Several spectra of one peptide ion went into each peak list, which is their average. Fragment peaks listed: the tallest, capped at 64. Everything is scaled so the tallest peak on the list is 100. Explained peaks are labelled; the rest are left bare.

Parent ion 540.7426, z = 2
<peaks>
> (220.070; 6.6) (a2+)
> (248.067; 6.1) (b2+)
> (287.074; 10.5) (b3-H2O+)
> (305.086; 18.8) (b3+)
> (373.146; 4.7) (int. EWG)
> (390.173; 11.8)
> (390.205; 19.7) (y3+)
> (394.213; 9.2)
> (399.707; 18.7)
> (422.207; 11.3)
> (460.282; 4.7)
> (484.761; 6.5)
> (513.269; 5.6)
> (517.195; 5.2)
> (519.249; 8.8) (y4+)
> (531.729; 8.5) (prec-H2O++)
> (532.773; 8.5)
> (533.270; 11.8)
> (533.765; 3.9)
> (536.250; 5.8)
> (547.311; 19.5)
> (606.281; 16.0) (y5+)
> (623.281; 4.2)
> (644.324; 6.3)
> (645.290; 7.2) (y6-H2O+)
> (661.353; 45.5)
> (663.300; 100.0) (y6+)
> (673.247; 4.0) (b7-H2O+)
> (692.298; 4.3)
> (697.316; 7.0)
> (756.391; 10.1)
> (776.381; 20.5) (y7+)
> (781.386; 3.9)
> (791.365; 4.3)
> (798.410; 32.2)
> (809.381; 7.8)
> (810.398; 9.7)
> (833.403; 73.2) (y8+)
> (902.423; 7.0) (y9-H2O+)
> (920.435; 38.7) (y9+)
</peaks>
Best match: C[Carbamidomethyl]SGIGSEWGK (99%)
Modifications: carbamidomethylation on C1
Matched intensity: 58%
Order not shown by the fragments: W8-K10

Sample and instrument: The biological source of the sample is Zea mays. Note that fragmentation was by CID.